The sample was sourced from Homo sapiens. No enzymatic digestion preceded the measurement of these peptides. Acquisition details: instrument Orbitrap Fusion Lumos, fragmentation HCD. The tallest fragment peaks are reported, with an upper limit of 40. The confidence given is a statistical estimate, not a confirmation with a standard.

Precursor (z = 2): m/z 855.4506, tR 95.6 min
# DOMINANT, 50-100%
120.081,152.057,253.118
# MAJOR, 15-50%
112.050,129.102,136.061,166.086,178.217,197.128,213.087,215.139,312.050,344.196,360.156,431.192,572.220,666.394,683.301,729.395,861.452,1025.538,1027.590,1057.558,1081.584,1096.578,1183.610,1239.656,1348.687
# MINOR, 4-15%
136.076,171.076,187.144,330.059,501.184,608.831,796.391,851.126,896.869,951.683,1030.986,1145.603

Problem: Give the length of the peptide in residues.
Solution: Length: 16 residues.

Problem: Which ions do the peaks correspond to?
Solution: 166.09: y1 +F, 253.12: y2 +S, 683.30: y6, 796.39: y7 +L, 1348.69: y13, 215.14: b2 +LT, 729.40: b7, 1027.59: b10 +KGL, 1239.66: b12 +PD, 197.13: b2-H2O, 344.20: b3-H2O, 187.14: a2, 213.09: int PD, 360.16: int PDF, 431.19: int PDFA, 120.08: Imm-F

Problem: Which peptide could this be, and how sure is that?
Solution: LTFPNGVKGLPDFASF - confident, 99%

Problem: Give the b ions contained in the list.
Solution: b2, b7, b10 and b12.

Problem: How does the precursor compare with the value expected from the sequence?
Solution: Theoretical m/z 855.4485; mass error +2.4 ppm.